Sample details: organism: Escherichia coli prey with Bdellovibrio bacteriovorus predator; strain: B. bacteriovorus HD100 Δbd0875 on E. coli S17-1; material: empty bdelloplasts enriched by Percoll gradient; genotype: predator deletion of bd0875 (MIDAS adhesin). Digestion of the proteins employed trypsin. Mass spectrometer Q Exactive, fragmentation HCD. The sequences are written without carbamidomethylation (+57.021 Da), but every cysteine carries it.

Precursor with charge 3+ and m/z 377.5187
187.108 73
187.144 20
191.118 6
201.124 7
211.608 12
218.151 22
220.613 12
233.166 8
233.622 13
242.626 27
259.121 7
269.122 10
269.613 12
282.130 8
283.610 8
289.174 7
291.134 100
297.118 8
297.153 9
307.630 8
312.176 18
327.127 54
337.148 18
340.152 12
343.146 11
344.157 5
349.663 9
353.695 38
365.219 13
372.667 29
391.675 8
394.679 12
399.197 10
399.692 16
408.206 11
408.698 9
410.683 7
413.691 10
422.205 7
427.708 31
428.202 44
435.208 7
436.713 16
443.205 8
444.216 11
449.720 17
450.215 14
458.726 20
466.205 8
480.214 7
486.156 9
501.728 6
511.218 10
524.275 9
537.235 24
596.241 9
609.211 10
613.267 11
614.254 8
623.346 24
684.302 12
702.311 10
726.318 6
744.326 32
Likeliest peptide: DVTIADLFAK with a calcium ion in place of two protons (+37.947 Da) (unlocalised), high, 90%
Observed mass: 1129.534 Da
Peaks accounted for: 218.151 y2+ | 365.219 y3+ | 702.311 y6+ | 408.206 y7++ | 458.726 y8++ | 201.124 y2-NH3+ | 613.267 y5-H2O+ | 614.254 y5-NH3+ | 307.630 y5-NH3++ | 684.302 y6-H2O+ | 343.146 y6-NH3++ | 399.197 y7-H2O++ | 399.692 y7-NH3++ | 449.720 y8-H2O++ | 450.215 y8-NH3++ | 187.108 a2+